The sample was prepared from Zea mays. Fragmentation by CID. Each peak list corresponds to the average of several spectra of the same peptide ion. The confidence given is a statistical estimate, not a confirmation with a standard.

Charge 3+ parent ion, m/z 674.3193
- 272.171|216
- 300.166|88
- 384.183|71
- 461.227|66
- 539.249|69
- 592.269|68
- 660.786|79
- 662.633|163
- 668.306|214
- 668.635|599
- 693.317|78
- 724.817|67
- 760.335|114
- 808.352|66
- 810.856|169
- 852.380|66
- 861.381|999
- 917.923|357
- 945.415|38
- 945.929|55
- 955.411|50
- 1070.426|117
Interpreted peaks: 461.227 [y5], 592.269 [y6 +M], 693.317 [y7 +T], 808.352 [y8 +D], 955.411 [y9 +F], 1070.426 [y10 +D], 660.786 [y12^2+ +HI], 724.817 [y13^2+ +Q], 760.335 [y14^2+ +A], 810.856 [y15^2+ +T], 861.381 [y16^2+ +T], 917.923 [y17^2+ +L], 300.166 [b2 +WL], 852.380 [y16-18^2+], 272.171 [a2], 668.306 [parent-18^3+], 668.635 [parent-17^3+]
Peptide: WLTTAQHIDFDTMAGADK (confidence 0.99)
Intensity explained: 90% | Bond coverage: 12 of 17